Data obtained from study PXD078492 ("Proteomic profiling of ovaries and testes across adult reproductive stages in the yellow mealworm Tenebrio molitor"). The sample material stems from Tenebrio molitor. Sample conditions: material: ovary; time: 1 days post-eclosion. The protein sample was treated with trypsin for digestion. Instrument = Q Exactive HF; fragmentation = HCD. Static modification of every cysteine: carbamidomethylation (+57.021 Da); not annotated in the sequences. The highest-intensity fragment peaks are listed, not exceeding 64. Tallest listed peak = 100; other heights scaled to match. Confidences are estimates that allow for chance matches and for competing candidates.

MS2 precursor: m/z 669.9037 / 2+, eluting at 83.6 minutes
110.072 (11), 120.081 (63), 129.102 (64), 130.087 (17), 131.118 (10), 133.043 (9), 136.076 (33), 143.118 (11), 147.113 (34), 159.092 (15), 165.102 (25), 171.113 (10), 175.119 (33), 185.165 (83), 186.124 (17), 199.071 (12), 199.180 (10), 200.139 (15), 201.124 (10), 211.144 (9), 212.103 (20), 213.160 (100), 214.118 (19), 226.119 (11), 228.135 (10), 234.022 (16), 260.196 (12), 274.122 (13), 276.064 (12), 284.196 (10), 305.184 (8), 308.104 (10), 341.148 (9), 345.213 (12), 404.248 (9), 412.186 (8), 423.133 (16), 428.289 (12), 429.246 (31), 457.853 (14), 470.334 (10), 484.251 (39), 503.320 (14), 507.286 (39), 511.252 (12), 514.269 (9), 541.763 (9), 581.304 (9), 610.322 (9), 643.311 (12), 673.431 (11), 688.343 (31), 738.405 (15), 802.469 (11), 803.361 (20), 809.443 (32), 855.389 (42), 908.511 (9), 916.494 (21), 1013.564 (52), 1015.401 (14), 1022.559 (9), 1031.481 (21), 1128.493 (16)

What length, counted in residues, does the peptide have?
Peptide length = 13 residues.

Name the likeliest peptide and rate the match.
VLLPNEGIVVGTK (0.99)

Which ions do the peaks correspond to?
129.10 -> y1-H2O | 130.09 -> y1-NH3 | 147.11 -> y1 | 185.17 -> a2 | 213.16 -> b2 | 305.18 -> y3 | 341.15 -> PNE internal | 404.25 -> y4 | 503.32 -> y5 | 507.29 -> y10²⁺ | 511.25 -> PNEGI internal | 610.32 -> PNEGIV internal | 673.43 -> y7 | 802.47 -> y8 | 1013.56 -> y10
Likely co-fragmented peptide: FCDLDGFPPDR, 2+, precursor 669.79. Ions: 175.12 -> y1 | 308.10 -> b2 | 423.13 -> b3 | 484.25 -> y4 | 688.34 -> y6 | 1031.48 -> y9